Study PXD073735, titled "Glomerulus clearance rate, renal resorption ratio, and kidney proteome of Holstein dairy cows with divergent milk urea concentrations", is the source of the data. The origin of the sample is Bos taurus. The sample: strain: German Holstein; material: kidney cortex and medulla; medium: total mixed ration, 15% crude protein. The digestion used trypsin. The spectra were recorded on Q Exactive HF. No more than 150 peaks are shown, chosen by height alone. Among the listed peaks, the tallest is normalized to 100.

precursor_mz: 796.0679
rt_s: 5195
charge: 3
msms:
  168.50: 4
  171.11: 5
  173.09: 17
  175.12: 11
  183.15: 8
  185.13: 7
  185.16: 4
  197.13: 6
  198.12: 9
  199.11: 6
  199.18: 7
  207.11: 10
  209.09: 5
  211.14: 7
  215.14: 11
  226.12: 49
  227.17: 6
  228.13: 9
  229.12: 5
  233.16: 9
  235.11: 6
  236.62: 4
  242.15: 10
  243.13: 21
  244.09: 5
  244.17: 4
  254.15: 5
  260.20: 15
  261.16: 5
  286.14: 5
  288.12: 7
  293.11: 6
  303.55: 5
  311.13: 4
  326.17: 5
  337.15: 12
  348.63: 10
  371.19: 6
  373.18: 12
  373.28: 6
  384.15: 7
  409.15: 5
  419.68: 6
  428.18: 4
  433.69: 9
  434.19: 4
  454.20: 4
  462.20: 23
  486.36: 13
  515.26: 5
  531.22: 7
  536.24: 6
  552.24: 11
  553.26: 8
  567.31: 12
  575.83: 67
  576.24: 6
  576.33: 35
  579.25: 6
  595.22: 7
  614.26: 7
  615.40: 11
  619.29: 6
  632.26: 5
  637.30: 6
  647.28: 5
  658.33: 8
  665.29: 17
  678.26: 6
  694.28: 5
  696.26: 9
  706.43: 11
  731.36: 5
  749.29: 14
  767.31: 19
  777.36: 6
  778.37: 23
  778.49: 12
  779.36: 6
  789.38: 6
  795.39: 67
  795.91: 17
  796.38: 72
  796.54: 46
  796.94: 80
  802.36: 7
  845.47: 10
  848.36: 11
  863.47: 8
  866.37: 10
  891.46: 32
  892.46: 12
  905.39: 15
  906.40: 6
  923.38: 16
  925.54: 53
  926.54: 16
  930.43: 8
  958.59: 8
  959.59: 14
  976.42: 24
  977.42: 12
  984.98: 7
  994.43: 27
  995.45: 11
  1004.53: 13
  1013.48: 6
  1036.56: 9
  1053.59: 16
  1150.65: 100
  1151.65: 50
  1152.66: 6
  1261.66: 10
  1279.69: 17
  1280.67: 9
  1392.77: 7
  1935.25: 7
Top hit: TADGGFM[+15.9949]AVGAIEPQFYELLIK [99%]
Modifications: oxidation on M7
Molecular formula: C110H168N24O33S
Theoretical neutral mass: 2385.1926 Da
Precursor mass error: -4.5 ppm
Share of listed intensity explained: 50%
Backbone bonds with an ion: 15 of 21
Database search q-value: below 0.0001
Stretches of unproven order: T1-A2, G4-M7, F16-Y17, I21-K22
Fragment assignments: 1150.65: y(9), 575.83: y(9)++, 925.54: y(7), 1151.65: y(9) 13C, 226.12: internal-PQ, 576.33: y(9)++ 13C, 994.43: b(11), 976.42: b(11)-H2O, 243.13: internal-IE, 767.31: b(8), 665.29: internal-PQFYE, 1279.69: y(10), 173.09: b(2), 1053.59: y(8), 923.38: b(10), 260.20: y(2), 905.39: b(10)-H2O, 749.29: b(8)-H2O, 486.36: y(4), 373.18: internal-PQF, 567.31: y(9)-NH3++, 977.42: b(11)-H2O 13C, 848.36: b(9)-H2O, 215.14: internal-IE-CO, 615.40: y(5), 866.37: b(9), 242.15: internal-GAI, 1036.56: y(8)-NH3, 228.13: internal-AVG, 198.12: internal-PQ-CO, 696.26: b(7), 930.43: b(11)-CH4SO, 384.15: b(5)-H2O, 288.12: b(3), 1392.77: y(11), 185.13: internal-AI, 199.18: internal-LL-CO, 531.22: b(6)-H2O, 1152.66: y(9) 13C2, 373.28: y(3), 678.26: b(7)-H2O, 227.17: internal-LL, 293.11: internal-YE, 371.19: internal-GAIE, 244.09: internal-ADG, 171.11: internal-AV, 409.15: internal-GGFM[+15.9949]